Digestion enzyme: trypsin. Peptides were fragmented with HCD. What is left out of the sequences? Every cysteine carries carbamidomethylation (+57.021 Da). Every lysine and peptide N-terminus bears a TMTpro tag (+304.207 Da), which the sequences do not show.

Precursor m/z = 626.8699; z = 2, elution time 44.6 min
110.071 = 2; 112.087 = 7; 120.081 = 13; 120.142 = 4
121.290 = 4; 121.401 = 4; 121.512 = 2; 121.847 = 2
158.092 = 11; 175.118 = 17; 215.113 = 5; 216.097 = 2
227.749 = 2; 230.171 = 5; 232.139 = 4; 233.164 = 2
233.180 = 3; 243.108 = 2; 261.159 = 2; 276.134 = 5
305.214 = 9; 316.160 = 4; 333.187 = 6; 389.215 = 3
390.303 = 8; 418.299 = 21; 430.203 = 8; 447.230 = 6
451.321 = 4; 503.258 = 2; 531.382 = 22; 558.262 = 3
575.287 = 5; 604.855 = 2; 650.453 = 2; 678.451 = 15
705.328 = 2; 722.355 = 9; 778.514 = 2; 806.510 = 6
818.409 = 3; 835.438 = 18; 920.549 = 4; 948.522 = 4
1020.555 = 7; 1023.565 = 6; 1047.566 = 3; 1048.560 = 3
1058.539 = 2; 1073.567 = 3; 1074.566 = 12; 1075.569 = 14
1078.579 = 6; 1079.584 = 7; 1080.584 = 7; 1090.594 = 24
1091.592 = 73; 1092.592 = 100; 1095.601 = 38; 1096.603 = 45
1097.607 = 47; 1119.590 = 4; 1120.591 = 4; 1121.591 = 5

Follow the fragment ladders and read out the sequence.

The neutral mass of the precursor (m/z 626.8699, 2+) is 1251.725 Da.

y ions in order from the C-terminus, measured from water plus a proton (19.018):
y1 175.118: +156.100 = R
y2 232.139: +57.021 = G
y3 333.187: +101.048 = T
y4 447.230: +114.043 = N
y5 575.287: +128.057 = Q
y6 722.355: +147.068 = F
y7 835.438: +113.083 = L/I
Between the last y ion and the whole peptide (MH+): 417.29 = L/I with the terminal +304.21

b-ion ladder, read starting at the N-terminus, from a single proton (1.007):
b1 418.299: +417.292 = L/I with the terminal +304.21
b2 531.382: +113.083 = L/I
b3 678.451: +147.069 = F
b4 806.510: +128.059 = Q
b5 920.549: +114.039 = N
From the last b ion up to MH+ less water: 314.17 = an unassigned stretch

Match: ILFQNTGR, calculated mass 1251.726 Da. The masses do not tell L from I, so that choice is not read from the ladders.

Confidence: 0.99
Matched peaks: [(112.087, "immonium R-NH3"), (120.081, "immonium F"), (158.092, "y1-NH3"), (175.118, "y1"), (215.113, "y2-NH3"), (232.139, "y2"), (305.214, "cleaved tag"), (316.160, "y3-NH3"), (333.187, "y3"), (389.215, "internal LFQ"), (390.303, "a1"), (418.299, "b1"), (430.203, "y4-NH3"), (447.230, "y4"), (503.258, "internal LFQN"), (531.382, "b2"), (558.262, "y5-NH3"), (575.287, "y5"), (650.453, "a3"), (678.451, "b3"), (705.328, "y6-NH3"), (722.355, "y6"), (778.514, "a4"), (806.510, "b4"), (818.409, "y7-NH3"), (835.438, "y7"), (920.549, "b5")]